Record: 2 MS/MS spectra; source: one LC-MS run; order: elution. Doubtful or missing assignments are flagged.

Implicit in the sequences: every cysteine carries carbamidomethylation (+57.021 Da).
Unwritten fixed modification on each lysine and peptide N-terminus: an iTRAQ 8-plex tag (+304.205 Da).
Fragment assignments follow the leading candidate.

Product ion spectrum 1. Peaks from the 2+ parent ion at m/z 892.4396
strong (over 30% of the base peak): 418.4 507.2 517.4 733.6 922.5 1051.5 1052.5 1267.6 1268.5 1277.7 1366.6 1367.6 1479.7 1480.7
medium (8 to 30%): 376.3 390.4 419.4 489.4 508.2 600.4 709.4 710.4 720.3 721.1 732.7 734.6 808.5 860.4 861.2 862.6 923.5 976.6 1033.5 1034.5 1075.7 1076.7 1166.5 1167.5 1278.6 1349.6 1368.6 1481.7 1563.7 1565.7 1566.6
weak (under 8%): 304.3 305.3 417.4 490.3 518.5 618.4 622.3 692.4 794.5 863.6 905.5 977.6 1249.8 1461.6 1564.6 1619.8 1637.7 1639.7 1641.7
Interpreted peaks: 507.2 y3, 622.3 y4, 709.4 y5, 808.5 y6, 922.5 y7, 1051.5 y8, 1166.5 y9, 1267.6 y10, 1366.6 y11, 418.4 b1, 517.4 b2, 618.4 b3, 733.6 b4, 862.6 b5, 976.6 b6, 1075.7 b7, 1277.7 b9, 376.3 y2-NH3, 692.4 y5-NH3, 905.5 y7-NH3, 1033.5 y8-H2O, 1349.6 y11-NH3, 600.4 b3-H2O, 390.4 a1, 1249.8 a9, 489.4 a2 or y3-H2O, 419.4 b1 13C, 508.2 y3 13C, 518.5 b2 13C, 710.4 y5 13C, 734.6 b4 13C, 863.6 b5 13C, 923.5 y7 13C, 977.6 b6 13C, 1052.5 y8 13C, 1076.7 b7 13C, 1167.5 y9 13C, 1268.5 y10 13C, 1278.6 b9 13C, 1367.6 y11 13C
Putative peptide: LVTDENVSDNW(diox)R
Reliability: good
Close rivals: none
Theoretical neutral mass: 1782.8691 Da
Source protein: Low molecular weight phosphotyrosine protein phosphatase (Acp1, P41498)
Measured neutral mass: 1782.865 Da

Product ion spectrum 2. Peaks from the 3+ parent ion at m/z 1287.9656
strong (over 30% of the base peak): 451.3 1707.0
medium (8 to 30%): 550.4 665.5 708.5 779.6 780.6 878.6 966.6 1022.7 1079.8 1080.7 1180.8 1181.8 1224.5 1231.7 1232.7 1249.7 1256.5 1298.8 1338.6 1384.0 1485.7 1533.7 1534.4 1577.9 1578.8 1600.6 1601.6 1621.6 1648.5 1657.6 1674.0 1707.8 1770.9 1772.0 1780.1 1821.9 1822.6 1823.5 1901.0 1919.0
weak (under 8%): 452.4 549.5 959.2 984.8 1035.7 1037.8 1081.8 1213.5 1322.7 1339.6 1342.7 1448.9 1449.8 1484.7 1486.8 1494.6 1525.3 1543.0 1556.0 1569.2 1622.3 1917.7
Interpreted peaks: 451.3 y1, 550.4 y2, 708.5 y4, 779.6 y5, 878.6 y6, 1022.7 y8, 1079.8 y9, 1180.8 y10, 1448.9 y24^2+, 665.5 b3, 966.6 b6, 1338.6 b9, 1485.7 b10, 1770.9 b13, 1577.9 b26^2+, 1621.6 b27^2+, 1249.7 y11-H2O, 1037.8 y17-H2O^2+, 780.6 y5 13C, 1080.7 y9 13C, 1181.8 y10 13C, 1339.6 b9 13C, 1486.8 b10 13C, 1772.0 b13 13C
Putative peptide: FNVGEDCP(ox)VFDGLFEFCQLSTGGSVASAVK
Reliability: fair
Close rivals: none
Measured neutral mass: 3860.875 Da

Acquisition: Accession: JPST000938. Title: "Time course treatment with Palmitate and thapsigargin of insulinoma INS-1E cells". In terms of species, the sample is from Rattus rattus. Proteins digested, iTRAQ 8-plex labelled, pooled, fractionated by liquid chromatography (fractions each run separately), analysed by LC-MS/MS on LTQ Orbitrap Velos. Sample conditions: material: INS-1E insulinoma cells; strain: INS-1E. Cleaved with trypsin. Instrument used: LTQ Orbitrap Velos. Fragmentation used: CID. The fragment scans are low resolution (about ±0.5 m/z).